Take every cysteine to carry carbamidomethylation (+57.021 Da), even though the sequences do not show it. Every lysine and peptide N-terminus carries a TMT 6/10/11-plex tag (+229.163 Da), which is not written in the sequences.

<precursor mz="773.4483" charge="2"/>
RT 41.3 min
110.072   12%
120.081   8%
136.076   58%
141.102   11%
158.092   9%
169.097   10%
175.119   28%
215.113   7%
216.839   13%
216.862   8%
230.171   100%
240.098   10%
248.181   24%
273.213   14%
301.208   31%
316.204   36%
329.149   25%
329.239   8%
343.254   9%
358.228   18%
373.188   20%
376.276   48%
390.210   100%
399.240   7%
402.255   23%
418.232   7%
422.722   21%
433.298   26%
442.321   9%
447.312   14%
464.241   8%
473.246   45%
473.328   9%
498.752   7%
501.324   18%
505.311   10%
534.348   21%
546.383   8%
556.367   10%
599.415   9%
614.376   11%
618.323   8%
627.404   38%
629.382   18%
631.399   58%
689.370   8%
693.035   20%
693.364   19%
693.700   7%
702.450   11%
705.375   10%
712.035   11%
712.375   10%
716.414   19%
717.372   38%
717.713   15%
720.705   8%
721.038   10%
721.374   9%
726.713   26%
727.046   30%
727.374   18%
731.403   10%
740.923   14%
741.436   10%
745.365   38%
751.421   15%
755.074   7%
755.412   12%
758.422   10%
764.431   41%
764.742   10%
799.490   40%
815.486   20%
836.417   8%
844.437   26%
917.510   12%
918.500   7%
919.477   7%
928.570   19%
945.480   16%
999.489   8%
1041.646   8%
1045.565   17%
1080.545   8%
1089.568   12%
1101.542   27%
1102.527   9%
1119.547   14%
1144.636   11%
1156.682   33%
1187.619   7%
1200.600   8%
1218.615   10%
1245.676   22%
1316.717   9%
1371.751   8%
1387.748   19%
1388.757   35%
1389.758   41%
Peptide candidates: {"ATVQSVLLDSAGR": 0.99}
Mods: only the fixed ones | Precursor error: +6.2 ppm | Intensity explained: 32% | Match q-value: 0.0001 | Protein match: All-trans-retinol 13,14-reductase (Retsat, Q8VHE9) | Precursor neutral mass: 1544.882 Da | Residues whose order the peaks leave open: S10-G12
Assigned peaks: 390.210: y4, 230.171: cleaved tag, 764.431: precursor-H2O²⁺, 1156.682: b9, 301.208: b1, 175.119: y1, 402.255: b2, 1245.676: y12, 815.486: b6, 373.188: y4-NH3, 716.414: b5, 928.570: b7, 629.382: b4, 501.324: b3, 1045.565: y10, 273.213: a1, 917.510: y9, 1144.636: y11, 731.403: y7, 158.092: y1-NH3, 473.328: a3, 618.323: y6, 1371.751: b12, 1041.646: b8, 215.113: y2-NH3

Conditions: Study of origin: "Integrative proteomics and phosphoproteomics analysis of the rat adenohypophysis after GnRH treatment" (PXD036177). This sample is of Rattus norvegicus origin. Sample conditions: material: adenohypophysis; multiplexed conditions: negative control and GnRH (gonadorelin) treated. Proteolysis was carried out with trypsin. Peptides were fragmented with HCD and the spectra were recorded on Q Exactive HF.